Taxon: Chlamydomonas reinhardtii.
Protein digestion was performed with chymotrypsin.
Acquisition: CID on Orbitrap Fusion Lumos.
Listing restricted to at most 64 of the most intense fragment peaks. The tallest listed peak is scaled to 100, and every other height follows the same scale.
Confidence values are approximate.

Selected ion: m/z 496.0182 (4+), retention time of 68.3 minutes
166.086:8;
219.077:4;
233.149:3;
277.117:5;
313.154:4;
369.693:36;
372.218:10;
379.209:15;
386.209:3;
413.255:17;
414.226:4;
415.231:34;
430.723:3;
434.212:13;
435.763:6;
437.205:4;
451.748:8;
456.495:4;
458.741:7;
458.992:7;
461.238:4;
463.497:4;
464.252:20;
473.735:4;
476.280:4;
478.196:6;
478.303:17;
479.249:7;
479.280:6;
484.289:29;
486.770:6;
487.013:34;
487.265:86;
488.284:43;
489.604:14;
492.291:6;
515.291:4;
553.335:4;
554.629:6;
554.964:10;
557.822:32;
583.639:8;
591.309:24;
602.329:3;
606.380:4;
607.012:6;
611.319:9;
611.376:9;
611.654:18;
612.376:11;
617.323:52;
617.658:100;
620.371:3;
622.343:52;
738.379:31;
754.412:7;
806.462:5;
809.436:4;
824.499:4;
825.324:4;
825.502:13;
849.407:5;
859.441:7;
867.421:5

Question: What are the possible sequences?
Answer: ARKAQLGEIFEFDRSTL
Certainty: almost certain, 99%

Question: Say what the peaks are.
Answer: 233.149 is y2, 369.693 is y6²⁺, 372.218 is b10³⁺, 415.231 is b11³⁺, 434.212 is y7²⁺, 464.252 is b12³⁺, 476.280 is y4, 484.289 is b9²⁺, 554.629 is b14³⁺, 554.964 is b14³⁺ iso1, 557.822 is b10²⁺, 583.639 is b15³⁺, 591.309 is y5, 617.323 is b16³⁺, 617.658 is b16³⁺ iso1, 622.343 is b11²⁺, 738.379 is y6, 849.407 is y7-H2O, 867.421 is y7

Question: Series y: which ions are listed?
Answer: y2, y4, y5, y6 and y7.